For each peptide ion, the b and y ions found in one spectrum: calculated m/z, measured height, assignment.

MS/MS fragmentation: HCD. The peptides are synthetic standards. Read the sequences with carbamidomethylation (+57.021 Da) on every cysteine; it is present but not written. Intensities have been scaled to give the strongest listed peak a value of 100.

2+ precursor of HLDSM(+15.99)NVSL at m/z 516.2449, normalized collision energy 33
m=110.071;h=16 (Imm-H)
m=132.102;h=47 (y(1))
m=219.134;h=72 (y(2))
m=251.150;h=22 (b(2))
m=300.626;h=16 (b(5)++)
m=357.647;h=14 (b(6)++)
m=366.177;h=14 (b(3))
m=407.182;h=5 (b(7)++)
m=450.698;h=6 (b(8)++)
m=453.209;h=26 (b(4))
m=600.245;h=53 (b(5))
m=714.288;h=100 (b(6))
m=813.356;h=27 (b(7))
m=900.388;h=9 (b(8))

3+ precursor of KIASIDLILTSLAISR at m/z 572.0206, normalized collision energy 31
m=175.119;h=14 (y(1))
m=242.186;h=6 (b(2))
m=262.151;h=10 (y(2))
m=280.182;h=2 (y(5)++)
m=314.687;h=3 (b(6)++)
m=371.229;h=4 (b(7)++)
m=374.222;h=2 (y(7)++)
m=375.235;h=28 (y(3))
m=400.255;h=2 (b(4))
m=427.771;h=5 (b(8)++)
m=446.272;h=77 (y(4))
m=484.313;h=3 (b(9)++)
m=513.340;h=4 (b(5))
m=534.837;h=4 (b(10)++)
m=559.356;h=40 (y(5))
m=628.366;h=24 (b(6))
m=646.388;h=72 (y(6))
m=670.413;h=2 (b(13)++)
m=741.451;h=78 (b(7))
m=747.436;h=100 (y(7))
m=854.535;h=76 (b(8))
m=860.520;h=52 (y(8))
m=967.619;h=14 (b(9))
m=973.604;h=4 (y(9))
m=1068.666;h=3 (b(10))
m=1155.698;h=2 (b(11))

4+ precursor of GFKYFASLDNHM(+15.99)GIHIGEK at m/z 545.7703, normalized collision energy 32
m=147.113;h=38 (y(1))
m=205.097;h=16 (b(2))
m=292.164;h=32 (y(5)++)
m=333.177;h=81 (y(3))
m=346.511;h=4 (y(9)+++)
m=384.526;h=23 (y(10)+++)
m=446.261;h=57 (y(4))
m=460.563;h=6 (y(12)+++)
m=489.573;h=16 (y(13)+++)
m=496.255;h=41 (b(4))
m=519.263;h=38 (y(9)++)
m=576.285;h=37 (y(10)++)
m=583.320;h=38 (y(5))
m=633.798;h=67 (y(11)++)
m=640.807;h=6 (b(11)++)
m=643.324;h=39 (b(5))
m=659.328;h=25 (y(17)+++)
m=690.340;h=45 (y(12)++)
m=714.361;h=29 (b(6))
m=733.856;h=100 (y(13)++)
m=742.835;h=6 (b(13)++)
m=753.425;h=37 (y(7))
m=769.375;h=95 (y(14)++)
m=801.393;h=28 (b(7))
m=842.909;h=43 (y(15)++)
m=867.906;h=8 (b(15)++)
m=900.461;h=19 (y(8))
m=924.448;h=14 (b(16)++)
m=1037.520;h=8 (y(9))